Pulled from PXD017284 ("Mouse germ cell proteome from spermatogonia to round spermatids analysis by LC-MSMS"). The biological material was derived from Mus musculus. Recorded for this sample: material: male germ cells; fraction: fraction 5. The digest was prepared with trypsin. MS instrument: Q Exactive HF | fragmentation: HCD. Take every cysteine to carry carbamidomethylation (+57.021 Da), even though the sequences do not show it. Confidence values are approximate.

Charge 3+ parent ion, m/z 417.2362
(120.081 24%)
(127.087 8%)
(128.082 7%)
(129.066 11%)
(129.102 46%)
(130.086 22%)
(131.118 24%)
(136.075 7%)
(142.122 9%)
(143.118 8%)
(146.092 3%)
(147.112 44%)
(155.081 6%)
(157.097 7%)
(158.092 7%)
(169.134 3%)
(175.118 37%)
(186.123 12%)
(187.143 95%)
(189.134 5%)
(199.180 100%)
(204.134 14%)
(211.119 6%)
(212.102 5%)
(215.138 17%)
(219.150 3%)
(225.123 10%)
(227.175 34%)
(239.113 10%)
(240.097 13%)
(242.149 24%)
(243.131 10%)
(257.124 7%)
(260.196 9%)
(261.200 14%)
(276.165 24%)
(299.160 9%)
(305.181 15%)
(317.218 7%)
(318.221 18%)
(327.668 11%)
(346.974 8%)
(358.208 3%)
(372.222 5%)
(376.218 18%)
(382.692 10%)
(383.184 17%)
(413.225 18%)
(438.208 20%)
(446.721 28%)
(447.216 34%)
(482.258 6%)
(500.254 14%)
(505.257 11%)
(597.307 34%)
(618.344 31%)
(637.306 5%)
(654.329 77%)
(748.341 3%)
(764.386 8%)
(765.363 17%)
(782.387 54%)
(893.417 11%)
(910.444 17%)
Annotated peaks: y1+ +R = 175.12 | y2+ +T = 276.17 | y3+ +H = 413.23 | y4+ +S = 500.25 | y5+ +P = 597.31 | y5++ = 299.16 | y6+ +G = 654.33 | y6++ = 327.67 | y7+ +Q = 782.39 | y8+ +Q = 910.44 | b2+ +LL = 227.18 | y1-NH3+ = 158.09 | y6-NH3+ = 637.31 | y7-NH3+ = 765.36 | y7-H2O++ = 382.69 | y7-NH3++ = 383.18 | y8-NH3+ = 893.42 | y8-H2O++ = 446.72 | y8-NH3++ = 447.22 | a2+ = 199.18 | internal GP-CO = 127.09 | internal GP = 155.08 | internal HT-CO = 211.12 | internal HT = 239.11 | internal IQ = 242.15 | internal QQ = 257.12
Proposed sequence: LLIQQGPSHTR, probability 99%
Mods: none
Formula: C54H92N18O16
Precursor mass error: -5.7 ppm
Cleavages seen: 9 of 10
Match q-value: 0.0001
Neutral mass: 1248.687 Da